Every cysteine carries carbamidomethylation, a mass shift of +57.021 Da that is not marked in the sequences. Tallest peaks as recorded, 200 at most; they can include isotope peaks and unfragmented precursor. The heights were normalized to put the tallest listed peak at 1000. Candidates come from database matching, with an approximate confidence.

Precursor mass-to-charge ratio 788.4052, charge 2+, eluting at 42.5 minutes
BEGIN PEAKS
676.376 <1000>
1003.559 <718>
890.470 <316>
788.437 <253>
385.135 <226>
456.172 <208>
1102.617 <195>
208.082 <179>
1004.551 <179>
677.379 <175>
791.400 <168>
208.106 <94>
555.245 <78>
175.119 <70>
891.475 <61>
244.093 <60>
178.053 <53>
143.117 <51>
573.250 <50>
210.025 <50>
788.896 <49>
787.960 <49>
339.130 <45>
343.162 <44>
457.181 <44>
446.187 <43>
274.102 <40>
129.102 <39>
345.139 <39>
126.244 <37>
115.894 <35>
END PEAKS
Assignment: ETGDAVIVDPAYAVR
Confidence: 90%
Modifications: none
Matched intensity: 73%
Bond coverage: 6 of 14
Source protein: Beta-lactamase class B (RAM_25580, A0A9R0NZS0)
Neutral mass: 1574.796 Da
Stretches of unproven order: E1-A5, P10-V14
Fragment annotation:
m/z 175.119: y1
m/z 244.093: int. GDA
m/z 274.102: int. TGD
m/z 343.162: int. GDAV
m/z 345.139: int. TGDA
m/z 385.135: b4-H2O
m/z 456.172: b5-H2O
m/z 573.250: b6
m/z 676.376: y6
m/z 677.379: y6 isotope
m/z 791.400: y7
m/z 890.470: y8
m/z 891.475: y8 isotope
m/z 1003.559: y9
m/z 1102.617: y10

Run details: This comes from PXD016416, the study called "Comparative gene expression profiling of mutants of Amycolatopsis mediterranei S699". The sample comes from Amycolatopsis mediterranei S699. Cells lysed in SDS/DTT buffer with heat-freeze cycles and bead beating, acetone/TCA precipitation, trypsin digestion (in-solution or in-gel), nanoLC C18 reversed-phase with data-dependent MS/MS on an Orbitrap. Recorded for this sample: material: cells. Proteins were proteolysed with trypsin. Data acquired on Q Exactive.